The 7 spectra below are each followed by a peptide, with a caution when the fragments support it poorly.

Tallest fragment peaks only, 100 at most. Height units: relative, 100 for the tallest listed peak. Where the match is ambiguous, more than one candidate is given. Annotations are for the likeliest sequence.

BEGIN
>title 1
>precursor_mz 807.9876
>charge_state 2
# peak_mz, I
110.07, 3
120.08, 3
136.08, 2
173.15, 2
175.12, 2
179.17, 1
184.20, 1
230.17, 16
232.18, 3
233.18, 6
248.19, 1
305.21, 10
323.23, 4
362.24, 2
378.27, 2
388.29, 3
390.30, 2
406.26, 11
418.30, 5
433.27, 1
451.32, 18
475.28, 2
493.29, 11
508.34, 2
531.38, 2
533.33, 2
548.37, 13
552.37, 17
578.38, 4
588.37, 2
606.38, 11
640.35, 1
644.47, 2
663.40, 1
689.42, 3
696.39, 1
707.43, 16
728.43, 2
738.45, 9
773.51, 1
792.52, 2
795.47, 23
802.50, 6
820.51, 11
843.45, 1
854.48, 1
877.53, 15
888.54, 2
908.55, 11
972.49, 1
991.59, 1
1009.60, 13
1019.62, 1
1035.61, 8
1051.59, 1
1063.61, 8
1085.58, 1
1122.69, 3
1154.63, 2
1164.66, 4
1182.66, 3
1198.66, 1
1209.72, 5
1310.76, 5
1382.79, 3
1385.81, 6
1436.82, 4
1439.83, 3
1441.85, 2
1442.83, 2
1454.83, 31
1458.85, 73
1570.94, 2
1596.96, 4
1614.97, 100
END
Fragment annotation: 1614.97 p, 795.47 y4, 451.32 y1, 552.37 y2, 707.43 b4, 877.53 b6, 1009.60 y6, 606.38 b3, 820.51 b5, 406.26 b1, 493.29 b2, 908.55 y5, 305.21 whole tag, 738.45 y3, 1035.61 a7, 1063.61 b7, 802.50 b5-H2O, 1209.72 y8, 578.38 a3, 1164.66 b8, 1122.69 y7, 689.42 b4-H2O, 588.37 b3-H2O, 475.28 b2-H2O, 792.52 a5, 378.27 a1, 991.59 y6-H2O
Best candidate: [TMTpro]-TSITLGWTK[TMTpro] (prob. 99%)
Modified residues: a TMTpro tag on the N-terminus and a TMTpro tag on K9
Molecular formula: C62[13C]14H125N13[15N]4O20
Explained intensity: 58%
Protein match: Titin (TTN, A0A9F5I8Y1)
Residues: 26473-26481
Order not shown by the fragments: none

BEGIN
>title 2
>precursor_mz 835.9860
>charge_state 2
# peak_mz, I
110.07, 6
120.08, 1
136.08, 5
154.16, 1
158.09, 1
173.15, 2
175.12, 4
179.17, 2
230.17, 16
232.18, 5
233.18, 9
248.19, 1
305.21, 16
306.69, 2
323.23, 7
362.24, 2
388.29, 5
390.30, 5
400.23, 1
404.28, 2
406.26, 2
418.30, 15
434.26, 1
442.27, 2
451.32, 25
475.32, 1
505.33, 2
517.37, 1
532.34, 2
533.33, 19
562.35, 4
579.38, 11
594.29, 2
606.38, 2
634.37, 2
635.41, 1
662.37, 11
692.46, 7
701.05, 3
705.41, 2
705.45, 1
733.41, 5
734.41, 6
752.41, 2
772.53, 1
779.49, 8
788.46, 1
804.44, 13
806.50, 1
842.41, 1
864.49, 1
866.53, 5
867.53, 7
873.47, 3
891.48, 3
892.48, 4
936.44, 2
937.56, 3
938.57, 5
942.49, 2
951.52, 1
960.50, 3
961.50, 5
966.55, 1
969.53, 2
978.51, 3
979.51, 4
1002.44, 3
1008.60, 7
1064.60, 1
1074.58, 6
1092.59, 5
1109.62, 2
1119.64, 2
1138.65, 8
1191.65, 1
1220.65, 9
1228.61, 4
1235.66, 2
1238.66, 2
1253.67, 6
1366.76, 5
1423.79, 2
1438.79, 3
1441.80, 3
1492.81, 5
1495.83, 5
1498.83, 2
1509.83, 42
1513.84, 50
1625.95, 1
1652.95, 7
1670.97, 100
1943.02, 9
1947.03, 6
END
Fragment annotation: 451.32 y1, 533.33 b2, 305.21 whole tag, 418.30 b1, 804.44 b5, 662.37 b3, 579.38 y2, 779.49 y4, 867.53 y5 isotope, 692.46 y3, 1008.60 y7, 734.41 b4 isotope, 733.41 b4, 390.30 a1, 938.57 y6 isotope, 961.50 b7-H2O isotope, 866.53 y5, 562.35 y2-NH3, 892.48 b6 isotope, 979.51 b7 isotope, 937.56 y6, 978.51 b7, 891.48 b6, 960.50 b7-H2O, 873.47 b6-H2O, 634.37 a3, 505.33 a2, 1119.64 y8-H2O, 705.41 a4
Best candidate: [TMTpro]-LDEAASSLQK[TMTpro] selected as M+1 (prob. 99%)
Modified residues: a TMTpro tag on the N-terminus and a TMTpro tag on K10
Molecular formula: C60[13C]14H126N14[15N]4O24
Explained intensity: 34%
Protein match: Gamma-soluble NSF attachment protein (NAPG, A0A9F2R1Z5)
Residues: 170-179
Order not shown by the fragments: none

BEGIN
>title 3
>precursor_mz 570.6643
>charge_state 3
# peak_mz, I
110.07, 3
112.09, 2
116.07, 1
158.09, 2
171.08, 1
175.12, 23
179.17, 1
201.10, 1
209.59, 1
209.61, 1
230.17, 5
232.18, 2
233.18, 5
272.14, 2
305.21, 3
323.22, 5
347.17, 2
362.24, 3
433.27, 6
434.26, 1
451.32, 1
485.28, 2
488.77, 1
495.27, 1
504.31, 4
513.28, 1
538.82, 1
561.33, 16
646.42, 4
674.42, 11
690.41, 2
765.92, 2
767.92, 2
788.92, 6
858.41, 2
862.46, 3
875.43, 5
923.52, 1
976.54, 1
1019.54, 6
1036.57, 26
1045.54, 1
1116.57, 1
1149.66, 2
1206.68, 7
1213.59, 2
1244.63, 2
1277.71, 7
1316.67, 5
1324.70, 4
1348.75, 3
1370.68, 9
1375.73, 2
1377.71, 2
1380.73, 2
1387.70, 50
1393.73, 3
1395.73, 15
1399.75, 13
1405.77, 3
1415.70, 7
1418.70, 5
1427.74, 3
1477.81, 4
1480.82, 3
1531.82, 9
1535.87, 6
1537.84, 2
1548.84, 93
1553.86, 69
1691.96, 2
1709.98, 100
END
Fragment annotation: 1709.98 p, 1036.57 y7, 175.12 y1, 561.33 b4, 674.42 b5, 1206.68 y9, 1277.71 y10, 433.27 b2, 1019.54 y7-NH3, 1535.87 b11, 504.31 b3, 646.42 a5, 1348.75 y11, 305.21 whole tag, 362.24 b1, 1149.66 y8, 112.09 imm(R-NH3), 690.41 internal-SGP[Oxidation]K[TMTpro], 347.17 y3, 158.09 y1-NH3, 272.14 y2-H2O
Best candidate: [TMTpro]-GAAGISGP[Oxidation]K[TMTpro]GDR (prob. 70%)

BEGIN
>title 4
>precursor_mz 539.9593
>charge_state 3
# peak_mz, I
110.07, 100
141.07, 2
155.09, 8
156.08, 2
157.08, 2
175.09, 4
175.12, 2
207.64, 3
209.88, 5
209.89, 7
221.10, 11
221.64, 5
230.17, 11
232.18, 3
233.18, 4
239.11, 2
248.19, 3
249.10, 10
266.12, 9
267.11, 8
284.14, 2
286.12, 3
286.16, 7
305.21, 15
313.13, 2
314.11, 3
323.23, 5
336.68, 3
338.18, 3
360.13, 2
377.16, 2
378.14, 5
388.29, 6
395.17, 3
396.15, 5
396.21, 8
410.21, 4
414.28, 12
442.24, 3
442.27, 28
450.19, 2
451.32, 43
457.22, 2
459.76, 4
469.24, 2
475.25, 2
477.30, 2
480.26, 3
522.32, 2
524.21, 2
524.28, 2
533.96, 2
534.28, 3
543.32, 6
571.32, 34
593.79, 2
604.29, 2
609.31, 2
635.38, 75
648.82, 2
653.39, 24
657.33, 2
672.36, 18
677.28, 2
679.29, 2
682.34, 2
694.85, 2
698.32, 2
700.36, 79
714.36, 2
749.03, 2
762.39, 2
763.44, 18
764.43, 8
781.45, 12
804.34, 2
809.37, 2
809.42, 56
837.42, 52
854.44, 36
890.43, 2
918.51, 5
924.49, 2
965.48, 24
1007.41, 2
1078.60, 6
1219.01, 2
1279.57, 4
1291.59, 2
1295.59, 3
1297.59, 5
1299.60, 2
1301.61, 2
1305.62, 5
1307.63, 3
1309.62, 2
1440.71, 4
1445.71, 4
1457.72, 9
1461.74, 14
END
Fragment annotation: 110.07 imm(H), 700.36 b3, 635.38 y2-H2O, 809.42 a4, 837.42 b4, 451.32 y1, 571.32 b2, 442.27 b1, 653.39 y2, 965.48 b5, 763.44 y3-H2O, 672.36 a3, 305.21 whole tag, 414.28 a1, 781.45 y3, 249.10 internal-EH-H2O, 266.12 internal-HQ, 267.11 internal-EH, 764.43 y3-NH3, 286.16 b2++, 543.32 a2, 221.64 b1++, 378.14 internal-EEH-H2O, 918.51 y4, 396.15 internal-EEH, 410.21 b4-H2O++, 459.76 y4++, 534.28 p-NH3+++, 395.17 internal-EHQ, 682.34 b3-H2O, 524.21 internal-EEHQ, 239.11 internal-EH-CO, 377.16 internal-EHQ-H2O, 533.96 p-H2O+++, 524.28 y5++
Best candidate: [TMTpro]-HEEHQW[Oxidation]K[TMTpro] (prob. 90%)
Modified residues: a TMTpro tag on the N-terminus, oxidation on W6 and a TMTpro tag on K7
Molecular formula: C60[13C]14H110N16[15N]4O20
Explained intensity: 73%
Protein match: NADH dehydrogenase [ubiquinone] 1 beta subcomplex subunit 7 (NDUFB7, A0A9F2W920)
Residues: 83-89
Order not shown by the fragments: none

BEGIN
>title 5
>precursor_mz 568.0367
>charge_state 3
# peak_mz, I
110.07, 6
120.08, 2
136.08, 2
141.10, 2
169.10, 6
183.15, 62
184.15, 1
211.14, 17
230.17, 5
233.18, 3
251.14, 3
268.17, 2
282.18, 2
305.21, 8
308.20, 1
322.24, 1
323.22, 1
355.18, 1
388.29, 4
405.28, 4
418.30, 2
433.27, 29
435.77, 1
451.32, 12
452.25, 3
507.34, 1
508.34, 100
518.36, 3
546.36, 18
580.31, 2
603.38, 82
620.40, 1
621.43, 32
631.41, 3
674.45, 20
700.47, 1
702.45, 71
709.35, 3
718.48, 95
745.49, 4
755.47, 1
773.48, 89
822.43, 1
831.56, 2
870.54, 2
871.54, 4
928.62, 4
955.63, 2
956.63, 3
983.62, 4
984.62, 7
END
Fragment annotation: 508.34 y2, 718.48 y4, 773.48 b5, 603.38 b3, 702.45 b4, 183.15 internal-PL-CO, 621.43 y3, 433.27 b1, 674.45 a4, 546.36 b2, 211.14 internal-PL, 451.32 y1, 305.21 whole tag, 984.62 b7 isotope, 169.10 internal-AP, 405.28 a1, 871.54 b6 isotope, 745.49 a5, 983.62 b7, 928.62 y6, 956.63 a7 isotope, 518.36 a2, 831.56 y5, 268.17 internal-VAP, 141.10 internal-AP-CO, 955.63 a7, 870.54 b6, 282.18 internal-APL, 308.20 internal-PLP, 755.47 b5-H2O, 700.47 y4-H2O
Best candidate: [TMTpro]-QIGVAPLPIGK[TMTpro] selected as M+1 (prob. 99%)
Modified residues: a TMTpro tag on the N-terminus and a TMTpro tag on K11
Molecular formula: C67[13C]14H139N15[15N]4O19
Explained intensity: 94%
Protein match: Collagen alpha-3(VI) chain isoform X1 (COL6A3, A0A9F5IM57)
Residues: 1155-1165
Order not shown by the fragments: none

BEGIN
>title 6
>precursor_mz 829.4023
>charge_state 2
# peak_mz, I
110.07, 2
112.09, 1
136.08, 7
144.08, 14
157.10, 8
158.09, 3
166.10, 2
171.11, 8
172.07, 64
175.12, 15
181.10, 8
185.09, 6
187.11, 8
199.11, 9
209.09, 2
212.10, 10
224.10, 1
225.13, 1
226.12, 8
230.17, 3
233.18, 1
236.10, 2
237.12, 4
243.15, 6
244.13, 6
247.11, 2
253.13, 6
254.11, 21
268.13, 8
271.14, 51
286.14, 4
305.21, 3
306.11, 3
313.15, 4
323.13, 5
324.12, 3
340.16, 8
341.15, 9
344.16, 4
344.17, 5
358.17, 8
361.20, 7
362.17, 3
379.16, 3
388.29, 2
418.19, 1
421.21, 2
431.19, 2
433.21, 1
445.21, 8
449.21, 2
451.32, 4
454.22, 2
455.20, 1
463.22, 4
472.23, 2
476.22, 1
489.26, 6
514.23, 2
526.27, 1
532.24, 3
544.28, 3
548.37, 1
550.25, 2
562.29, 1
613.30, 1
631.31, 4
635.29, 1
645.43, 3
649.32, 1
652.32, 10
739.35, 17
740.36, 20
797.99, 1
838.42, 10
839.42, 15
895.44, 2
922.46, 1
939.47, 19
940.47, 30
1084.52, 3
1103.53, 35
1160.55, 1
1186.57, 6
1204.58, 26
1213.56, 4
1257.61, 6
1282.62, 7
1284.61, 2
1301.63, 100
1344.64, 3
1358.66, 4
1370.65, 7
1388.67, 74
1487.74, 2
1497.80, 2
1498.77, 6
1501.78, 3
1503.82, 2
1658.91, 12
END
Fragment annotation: 172.07 b2, 271.14 b3, 254.11 b3-NH3, 939.47 y7, 739.35 y5, 175.12 y1, 144.08 a2, 838.42 y6, 652.32 y4, 341.15 b4-NH3, 226.12 internal-GVS-H2O, 358.17 b4, 340.16 b4-H2O, 268.13 internal-SPT-H2O, 361.20 y2, 136.08 imm(Y), 1282.62 y10-H2O, 243.15 a3, 244.13 internal-GVS, 253.13 b3-H2O, 489.26 y3, 344.17 y2-NH3, 344.16 internal-PTY-H2O, 286.14 internal-SPT, 463.22 internal-PTYT, 158.09 y1-NH3, 362.17 internal-PTY, 1084.52 y8-H2O, 379.16 internal-SYQ, 472.23 y3-NH3, 449.21 internal-SPTY, 649.32 internal-PTYTVS, 562.29 internal-PTYTV, 635.29 y4-NH3, 112.09 imm(R-NH3)
Best candidate: NGVSPTYTVSYQWR (prob. 99%)
Modified residues: none
Molecular formula: C75H108N20O23
Explained intensity: 41%
Protein match: Nidogen-1 (NID1, A0A9F2R418)
Residues: 603-616
Order not shown by the fragments: N1-G2, P5-Y7

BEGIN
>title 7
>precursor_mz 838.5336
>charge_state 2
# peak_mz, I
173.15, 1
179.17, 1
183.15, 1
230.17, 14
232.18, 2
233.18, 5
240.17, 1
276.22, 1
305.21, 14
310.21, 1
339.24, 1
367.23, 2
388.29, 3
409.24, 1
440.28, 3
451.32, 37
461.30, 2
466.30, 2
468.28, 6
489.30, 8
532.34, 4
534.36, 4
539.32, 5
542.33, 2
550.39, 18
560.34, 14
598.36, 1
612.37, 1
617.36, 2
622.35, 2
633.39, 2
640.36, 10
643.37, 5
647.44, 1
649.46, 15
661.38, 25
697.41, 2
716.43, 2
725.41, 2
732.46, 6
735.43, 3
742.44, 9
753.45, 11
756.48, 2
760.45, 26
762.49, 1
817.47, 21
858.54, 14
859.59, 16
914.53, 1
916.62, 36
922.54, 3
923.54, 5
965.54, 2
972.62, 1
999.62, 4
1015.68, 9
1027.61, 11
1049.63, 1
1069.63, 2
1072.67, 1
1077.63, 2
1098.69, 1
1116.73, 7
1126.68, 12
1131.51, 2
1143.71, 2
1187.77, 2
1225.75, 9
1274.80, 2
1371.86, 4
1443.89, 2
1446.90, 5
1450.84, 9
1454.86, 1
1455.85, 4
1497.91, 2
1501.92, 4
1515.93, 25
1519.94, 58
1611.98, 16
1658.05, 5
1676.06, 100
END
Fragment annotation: 1676.06 p, 451.32 y1, 916.62 y6, 760.45 b5, 661.38 b4, 817.47 b6, 550.39 y2, 859.59 y5, 649.46 y3, 560.34 b3, 305.21 whole tag, 1126.68 b9, 1027.61 b8, 742.44 b5-H2O, 1225.75 b10, 1015.68 y7, 489.30 b2, 1116.73 y8, 732.46 a5, 643.37 b4-H2O, 532.34 a3, 999.62 a8, 1187.77 y9, 633.39 a4, 461.30 a2, 542.33 b3-H2O, 1274.80 y10, 367.23 internal-VGPI, 1098.69 a9, 914.53 b7, 310.21 internal-PIV
Best candidate: [TMTpro]-PSATVGPIVVK[TMTpro] (prob. 99%)
Modified residues: a TMTpro tag on the N-terminus and a TMTpro tag on K11
Molecular formula: C65[13C]14H136N14[15N]4O20
Explained intensity: 62%
Protein match: Titin (TTN, A0A9F5I8Y1)
Residues: 15397-15407
Order not shown by the fragments: none

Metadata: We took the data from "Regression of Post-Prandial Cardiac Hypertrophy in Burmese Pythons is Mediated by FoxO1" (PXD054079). The sample derives from Python bivittatus. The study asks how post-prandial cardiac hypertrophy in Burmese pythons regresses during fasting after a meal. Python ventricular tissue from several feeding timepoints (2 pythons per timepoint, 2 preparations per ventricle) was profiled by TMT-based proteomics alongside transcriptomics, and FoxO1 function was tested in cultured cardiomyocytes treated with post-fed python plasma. The sample was digested using trypsin. Note that the instrument was Q Exactive HF-X. Fragment m/z values are singly charged equivalents where a charge could be assigned, and as recorded otherwise.